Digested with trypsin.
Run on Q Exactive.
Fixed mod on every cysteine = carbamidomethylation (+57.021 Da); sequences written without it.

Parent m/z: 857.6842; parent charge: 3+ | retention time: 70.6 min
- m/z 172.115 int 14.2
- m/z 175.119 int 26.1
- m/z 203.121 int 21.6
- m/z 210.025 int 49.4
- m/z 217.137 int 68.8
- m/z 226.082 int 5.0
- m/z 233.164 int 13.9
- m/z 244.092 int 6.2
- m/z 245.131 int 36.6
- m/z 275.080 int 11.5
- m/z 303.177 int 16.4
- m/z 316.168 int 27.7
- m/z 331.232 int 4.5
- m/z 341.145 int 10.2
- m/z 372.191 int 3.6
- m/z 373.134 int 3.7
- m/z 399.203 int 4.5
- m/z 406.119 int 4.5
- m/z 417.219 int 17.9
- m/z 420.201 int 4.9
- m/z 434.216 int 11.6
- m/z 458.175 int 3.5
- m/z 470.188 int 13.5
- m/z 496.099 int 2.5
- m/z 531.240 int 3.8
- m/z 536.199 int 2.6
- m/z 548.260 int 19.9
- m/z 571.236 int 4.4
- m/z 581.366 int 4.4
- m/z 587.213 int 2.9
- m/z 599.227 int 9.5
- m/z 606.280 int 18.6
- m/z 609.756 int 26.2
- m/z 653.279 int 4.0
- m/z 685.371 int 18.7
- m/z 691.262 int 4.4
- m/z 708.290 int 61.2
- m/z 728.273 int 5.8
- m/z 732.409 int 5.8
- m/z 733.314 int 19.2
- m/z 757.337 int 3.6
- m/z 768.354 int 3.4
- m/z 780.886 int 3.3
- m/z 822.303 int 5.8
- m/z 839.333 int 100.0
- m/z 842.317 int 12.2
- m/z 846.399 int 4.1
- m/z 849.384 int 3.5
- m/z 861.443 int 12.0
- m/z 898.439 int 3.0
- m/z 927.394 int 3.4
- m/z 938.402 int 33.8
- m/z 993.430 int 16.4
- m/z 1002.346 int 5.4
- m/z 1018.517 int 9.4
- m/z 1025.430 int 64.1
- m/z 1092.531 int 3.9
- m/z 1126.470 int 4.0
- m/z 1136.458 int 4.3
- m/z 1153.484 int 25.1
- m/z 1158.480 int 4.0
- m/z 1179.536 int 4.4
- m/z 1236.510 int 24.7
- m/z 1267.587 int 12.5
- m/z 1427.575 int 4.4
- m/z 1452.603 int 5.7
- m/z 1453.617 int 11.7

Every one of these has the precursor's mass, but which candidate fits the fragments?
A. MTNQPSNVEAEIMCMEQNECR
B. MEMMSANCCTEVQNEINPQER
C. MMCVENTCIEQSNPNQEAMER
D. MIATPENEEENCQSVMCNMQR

(D)

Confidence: 99%
Annotated peaks: 175.119 -> y1, 303.177 -> y2, 434.216 -> y3, 548.260 -> y4, 708.290 -> y5, 839.333 -> y6, 938.402 -> y7, 1025.430 -> y8, 1153.484 -> y9, 1427.575 -> y11, 245.131 -> b2, 316.168 -> b3, 417.219 -> b4, 531.240 -> y4-NH3, 691.262 -> y5-NH3, 822.303 -> y6-NH3, 1136.458 -> y9-NH3, 399.203 -> b4-H2O, 1126.470 -> b10-H2O, 217.137 -> a2, 226.082 -> internal-EN-H2O, 244.092 -> internal-EN, 275.080 -> internal-NC, 341.145 -> internal-PEN, 373.134 -> internal-ENE, 406.119 -> internal-MCN, 470.188 -> internal-PENE, 599.227 -> internal-PENEE, 728.273 -> internal-PENEEE